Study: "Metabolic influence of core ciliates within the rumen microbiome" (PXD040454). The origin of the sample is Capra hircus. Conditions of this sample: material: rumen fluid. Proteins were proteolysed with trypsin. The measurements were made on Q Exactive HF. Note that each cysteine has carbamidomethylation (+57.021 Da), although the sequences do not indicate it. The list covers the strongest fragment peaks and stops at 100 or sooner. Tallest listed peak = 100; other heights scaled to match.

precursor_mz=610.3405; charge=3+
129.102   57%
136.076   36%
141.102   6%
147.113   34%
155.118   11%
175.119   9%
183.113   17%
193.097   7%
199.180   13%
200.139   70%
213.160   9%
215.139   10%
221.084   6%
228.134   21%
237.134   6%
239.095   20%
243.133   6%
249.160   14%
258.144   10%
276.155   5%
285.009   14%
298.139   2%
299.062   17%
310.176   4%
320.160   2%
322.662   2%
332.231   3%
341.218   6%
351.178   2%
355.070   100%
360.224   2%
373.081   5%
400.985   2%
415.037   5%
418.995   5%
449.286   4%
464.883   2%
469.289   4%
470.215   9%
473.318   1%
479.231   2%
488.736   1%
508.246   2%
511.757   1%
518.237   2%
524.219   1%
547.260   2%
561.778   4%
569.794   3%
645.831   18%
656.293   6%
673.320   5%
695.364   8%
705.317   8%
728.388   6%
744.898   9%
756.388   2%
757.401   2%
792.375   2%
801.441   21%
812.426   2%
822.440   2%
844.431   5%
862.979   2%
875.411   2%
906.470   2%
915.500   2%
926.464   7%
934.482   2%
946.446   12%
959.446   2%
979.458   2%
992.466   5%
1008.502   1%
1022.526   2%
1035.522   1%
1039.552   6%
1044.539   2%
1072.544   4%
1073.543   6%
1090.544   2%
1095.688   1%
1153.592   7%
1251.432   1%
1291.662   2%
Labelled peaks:
- y1 +K, 147.113
- y3 +GK, 332.231
- y4 +H, 469.289
- y7 +VDE, 812.426
- y8 +N, 926.464
- y9 +I, 1039.552
- y10 +N, 1153.592
- y11(2+) +H, 645.831
- y12(2+) +V, 695.364
- y13(2+) +V, 744.898
- y14(2+) +L, 801.441
- b2 +NI, 228.134
- b3 +L, 341.218
- y1-18, 129.102
- y9-17, 1022.526
- a2, 200.139
- int VHN, 351.178
- int LVVH, 449.286
Candidates, best first:
#1 NILVVHNINVDEHGKK | secure, 99%
Modifications: none
Chemical formula: C80H133N25O24
Calculated monoisotopic mass: 1827.9955 Da
Error: +2.3 ppm
Explained intensity: 38%
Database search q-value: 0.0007
Observed mass: 1828.000 Da
Residues whose order the peaks leave open: N1-I2, V10-E12, G14-K15